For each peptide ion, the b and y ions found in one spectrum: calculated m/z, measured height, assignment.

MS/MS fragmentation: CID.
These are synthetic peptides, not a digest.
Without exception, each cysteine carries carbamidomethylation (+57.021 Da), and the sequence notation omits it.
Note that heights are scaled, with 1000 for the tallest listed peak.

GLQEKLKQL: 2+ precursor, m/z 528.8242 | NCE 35
171.11  60 "b(2)", 260.16  160 "y(2)", 299.17  80 "b(3)", 388.26  130 "y(3)", 399.25  30 "b(7)^2+",
428.21  120 "b(4)", 443.77  250 "y(7)^2+", 463.28  1000 "b(8)^2+", 500.31  50 "y(8)^2+", 501.34  190 "y(4)",
556.31  70 "b(5)", 629.43  200 "y(5)", 669.39  370 "b(6)", 758.48  240 "y(6)", 797.49  560 "b(7)",
886.54  110 "y(7)", 925.55  30 "b(8)"

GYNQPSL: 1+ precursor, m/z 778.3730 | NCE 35
221.09  20 "b(2)", 316.19  290 "y(3)", 335.14  170 "b(3)", 444.25  100 "y(4)", 463.19  1000 "b(4)",
558.29  130 "y(5)", 560.25  110 "b(5)", 647.28  170 "b(6)"

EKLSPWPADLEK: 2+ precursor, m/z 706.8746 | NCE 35
258.14  115 "b(2)", 371.23  192 "b(3)", 389.24  231 "y(3)", 458.26  192 "b(4)", 504.27  77 "y(4)",
569.30  38 "b(10)^2+", 575.30  154 "y(5)", 578.31  38 "y(10)^2+", 633.82  38 "b(11)^2+", 642.35  231 "y(11)^2+",
672.36  692 "y(6)", 741.39  115 "b(6)", 858.44  77 "y(7)", 909.48  38 "b(8)", 955.49  1000 "y(8)",
1024.51  308 "b(9)", 1042.52  539 "y(9)", 1137.59  77 "b(10)", 1155.60  346 "y(10)", 1266.64  115 "b(11)"

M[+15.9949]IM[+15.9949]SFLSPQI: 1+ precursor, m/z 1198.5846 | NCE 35
357.21  30 "y(3)", 408.16  20 "b(3)", 444.25  60 "y(4)", 495.19  40 "b(4)", 557.33  10 "y(5)",
642.26  100 "b(5)", 704.40  20 "y(6)", 755.35  260 "b(6)", 791.43  10 "y(7)", 842.38  1000 "b(7)",
938.47  20 "y(8)", 939.43  30 "b(8)", 1067.49  350 "b(9)"

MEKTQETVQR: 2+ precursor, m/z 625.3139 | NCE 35
261.09  68 "b(2)", 303.18  136 "y(2)", 380.70  17 "y(6)^2+", 389.19  85 "b(3)", 402.25  34 "y(3)",
431.22  34 "y(7)^2+", 490.23  85 "b(4)", 495.27  1000 "y(8)^2+", 503.29  288 "y(4)", 538.26  51 "b(9)^2+",
559.79  203 "y(9)^2+", 618.29  51 "b(5)", 632.34  136 "y(5)", 747.33  85 "b(6)", 760.39  390 "y(6)",
848.38  68 "b(7)", 861.44  610 "y(7)", 947.45  51 "b(8)", 989.54  119 "y(8)", 1075.51  51 "b(9)",
1118.58  34 "y(9)"

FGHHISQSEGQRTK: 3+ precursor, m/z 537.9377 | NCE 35
295.17  100 "y(5)^2+", 342.16  100 "b(3)", 403.21  67 "y(7)^2+", 404.26  83 "y(3)", 447.71  67 "b(8)^2+",
467.24  33 "y(8)^2+", 479.21  67 "b(4)", 510.76  250 "y(9)^2+", 512.24  167 "b(9)^2+", 532.32  617 "y(4)",
567.30  283 "y(10)^2+", 589.34  250 "y(5)", 592.30  83 "b(5)", 604.78  17 "b(11)^2+", 635.83  1000 "y(11)^2+",
679.33  33 "b(6)", 682.83  50 "b(12)^2+", 704.36  67 "y(12)^2+", 718.38  100 "y(6)", 732.87  133 "y(13)^2+",
805.42  100 "y(7)", 807.39  50 "b(7)", 1020.51  33 "y(9)", 1023.46  17 "b(9)"

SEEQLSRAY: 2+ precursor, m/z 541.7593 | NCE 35
182.08  350 "y(1)", 217.08  220 "b(2)", 253.12  430 "y(2)", 346.12  130 "b(3)", 369.20  20 "y(6)^2+",
409.22  370 "y(3)", 415.70  240 "b(7)^2+", 433.72  270 "y(7)^2+", 451.22  500 "b(8)^2+", 474.18  150 "b(4)",
496.25  1000 "y(4)", 498.24  10 "y(8)^2+", 587.27  410 "b(5)", 609.34  440 "y(5)", 674.30  160 "b(6)",
737.39  270 "y(6)", 830.40  860 "b(7)", 866.44  350 "y(7)", 901.44  760 "b(8)"

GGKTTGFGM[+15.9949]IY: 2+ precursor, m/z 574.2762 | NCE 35
182.08  143 "y(1)", 243.15  122 "b(3)", 295.17  224 "y(2)", 344.19  102 "b(4)", 353.68  41 "b(8)^2+",
427.20  286 "b(9)^2+", 442.20  122 "y(3)", 445.24  367 "b(5)", 483.74  531 "b(10)^2+", 499.22  714 "y(4)",
502.26  265 "b(6)", 517.25  714 "y(9)^2+", 545.77  1000 "y(10)^2+", 646.29  122 "y(5)", 649.33  592 "b(7)",
703.31  408 "y(6)", 706.35  122 "b(8)", 804.36  122 "y(7)", 853.39  469 "b(9)", 905.41  204 "y(8)",
966.47  633 "b(10)", 1033.50  41 "y(9)"

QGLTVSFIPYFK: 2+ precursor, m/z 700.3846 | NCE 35
294.18  22 "y(2)", 299.17  87 "b(3)", 400.22  43 "b(4)", 499.29  65 "b(5)", 500.78  22 "y(8)^2+",
551.30  65 "y(9)^2+", 554.30  1000 "y(4)", 586.32  43 "b(6)", 667.38  217 "y(5)", 814.45  196 "y(6)",
846.47  152 "b(8)", 901.48  978 "y(7)", 1000.55  239 "y(8)", 1101.60  283 "y(9)", 1214.68  22 "y(10)",
1253.66  22 "b(11)"